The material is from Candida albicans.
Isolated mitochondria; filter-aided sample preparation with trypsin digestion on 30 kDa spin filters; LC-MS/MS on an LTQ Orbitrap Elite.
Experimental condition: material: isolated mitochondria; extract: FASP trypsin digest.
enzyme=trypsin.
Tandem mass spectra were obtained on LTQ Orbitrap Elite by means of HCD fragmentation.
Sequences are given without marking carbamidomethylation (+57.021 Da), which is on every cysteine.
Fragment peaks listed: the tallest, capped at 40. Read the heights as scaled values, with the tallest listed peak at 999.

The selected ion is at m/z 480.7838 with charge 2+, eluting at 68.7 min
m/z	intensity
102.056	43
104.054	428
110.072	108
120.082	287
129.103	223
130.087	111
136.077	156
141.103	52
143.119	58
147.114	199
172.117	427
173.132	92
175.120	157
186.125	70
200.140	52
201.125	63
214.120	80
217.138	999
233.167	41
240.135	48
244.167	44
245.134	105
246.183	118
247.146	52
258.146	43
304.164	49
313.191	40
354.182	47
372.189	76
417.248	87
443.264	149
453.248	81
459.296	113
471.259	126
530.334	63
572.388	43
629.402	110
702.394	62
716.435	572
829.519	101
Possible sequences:
  MLSGLGGVVK (0.99)
Modified residues: none
Chemical formula: C42H77N11O12S
Monoisotopic mass: 959.5474 Da
Mass error: +5.9 ppm
Matched intensity: 60%
Protein's organism: Candida albicans
Measured neutral mass: 959.553 Da
Order not fixed by the main ion series: G4-L5, G6-V8
Interpreted peaks: {"147.11": "y_1", "246.18": "y_2", "459.30": "y_5", "629.40": "y_7", "716.44": "y_8", "829.52": "y_9", "245.13": "b_2", "129.10": "y_1-H2O", "130.09": "y_1-NH3", "217.14": "a_2", "173.13": "LS-CO internal", "201.13": "LS internal", "214.12": "GGV internal", "240.14": "LSG-H2O internal", "258.15": "LSG internal", "313.19": "GGVV internal", "104.05": "immonium M"}